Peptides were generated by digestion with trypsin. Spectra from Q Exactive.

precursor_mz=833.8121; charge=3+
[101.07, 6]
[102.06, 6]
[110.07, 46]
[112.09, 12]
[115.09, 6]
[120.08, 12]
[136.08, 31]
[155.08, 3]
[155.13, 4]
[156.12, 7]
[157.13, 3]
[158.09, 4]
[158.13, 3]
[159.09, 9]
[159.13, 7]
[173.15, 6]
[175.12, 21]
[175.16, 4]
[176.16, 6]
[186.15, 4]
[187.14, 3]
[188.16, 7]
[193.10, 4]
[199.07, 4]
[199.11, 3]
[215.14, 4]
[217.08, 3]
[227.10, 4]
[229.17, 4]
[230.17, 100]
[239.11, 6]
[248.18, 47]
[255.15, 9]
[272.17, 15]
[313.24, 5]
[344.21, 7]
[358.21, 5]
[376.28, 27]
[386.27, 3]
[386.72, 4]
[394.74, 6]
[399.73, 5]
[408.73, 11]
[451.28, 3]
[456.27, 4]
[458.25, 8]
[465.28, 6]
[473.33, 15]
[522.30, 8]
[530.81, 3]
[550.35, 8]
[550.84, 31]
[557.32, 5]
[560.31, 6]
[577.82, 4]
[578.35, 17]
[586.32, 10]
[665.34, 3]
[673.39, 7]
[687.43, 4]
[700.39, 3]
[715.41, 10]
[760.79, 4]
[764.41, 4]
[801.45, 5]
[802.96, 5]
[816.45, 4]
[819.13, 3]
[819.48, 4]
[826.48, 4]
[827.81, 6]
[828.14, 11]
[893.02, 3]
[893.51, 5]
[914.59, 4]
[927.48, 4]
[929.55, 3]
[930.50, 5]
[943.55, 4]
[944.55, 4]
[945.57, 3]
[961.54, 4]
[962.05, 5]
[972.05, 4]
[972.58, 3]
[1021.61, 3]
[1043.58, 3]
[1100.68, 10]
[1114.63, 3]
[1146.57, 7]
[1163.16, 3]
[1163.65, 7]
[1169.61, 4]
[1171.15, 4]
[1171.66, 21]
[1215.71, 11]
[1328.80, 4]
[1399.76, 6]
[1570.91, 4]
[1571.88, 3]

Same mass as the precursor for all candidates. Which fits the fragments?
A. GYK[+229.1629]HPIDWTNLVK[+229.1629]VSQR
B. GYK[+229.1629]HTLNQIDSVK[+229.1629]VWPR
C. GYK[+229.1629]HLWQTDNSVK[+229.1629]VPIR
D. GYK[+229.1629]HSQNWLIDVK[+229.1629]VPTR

Best fit: B
Matched b and y fragment ions: 7 for A, 29 for B, 7 for C and 8 for D.

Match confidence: high, 99%
Fragment annotation: 101.07 -> Imm-Q, 110.07 -> Imm-H, 112.09 -> Imm-R-NH3, 136.08 -> Imm-Y, 158.09 -> y1-NH3, 159.09 -> Imm-W, 175.12 -> y1, 187.14 -> internal TL-CO, 193.10 -> a2, 215.14 -> internal TL, 230.17 -> intact tag, 239.11 -> internal HT, 255.15 -> y2-NH3, 272.17 -> y2, 358.21 -> b4++, 399.73 -> b5-H2O++, 408.73 -> b5++, 456.27 -> b6-H2O++, 458.25 -> y3, 465.28 -> b6++, 522.30 -> b7++, 550.35 -> a3, 550.84 -> y7++, 557.32 -> y4, 577.82 -> b8-NH3++, 578.35 -> b3, 586.32 -> b8++, 700.39 -> b10++, 715.41 -> b4, 816.45 -> b5, 827.81 -> p-H2O+++, 828.14 -> p-NH3+++, 893.02 -> y13++, 914.59 -> y5, 929.55 -> b6, 961.54 -> y14++, 962.05 -> y14++ isotope, 972.05 -> b13++, 1021.61 -> b14++, 1043.58 -> b7, 1100.68 -> y7, 1114.63 -> b15++, 1163.16 -> b16++, 1171.66 -> b8, 1215.71 -> y8, 1328.80 -> y9, 1399.76 -> b10, 1570.91 -> y11